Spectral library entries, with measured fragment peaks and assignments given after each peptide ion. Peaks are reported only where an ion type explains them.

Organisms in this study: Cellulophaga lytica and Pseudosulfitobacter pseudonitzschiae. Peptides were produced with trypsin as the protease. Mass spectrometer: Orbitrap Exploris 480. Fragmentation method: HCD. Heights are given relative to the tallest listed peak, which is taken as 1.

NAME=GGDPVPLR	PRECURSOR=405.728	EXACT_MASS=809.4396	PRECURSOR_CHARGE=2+
115.050  0.16 b2
158.093  0.07 y1-NH3
175.119  0.19 y1
230.078  0.14 b3
291.193  0.33 y5++
385.257  1.00 y3
484.326  0.15 y4
581.378  0.78 y5
$$$$
Match confidence: 99%

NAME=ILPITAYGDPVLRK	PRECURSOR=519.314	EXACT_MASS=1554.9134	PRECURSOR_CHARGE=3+
129.102  0.52 y1-H2O
136.076  0.44 immonium Y
147.113  0.22 y1
183.149  0.75 int LP-CO
199.181  0.73 a2
211.144  0.26 int LP
227.176  0.26 b2
306.713  0.56 y5++
312.191  0.21 int PIT
383.231  0.24 int PITA
416.299  0.21 y3
443.922  0.31 y12+++
474.269  0.16 y8++
515.367  0.11 y4
560.312  0.48 y10++
612.420  1.00 y5
616.851  0.18 y11++
665.380  0.50 y12++
784.467  0.38 y7
947.533  0.38 y8
1018.569  0.23 y9
1119.617  0.54 y10
$$$$
Match confidence: 99%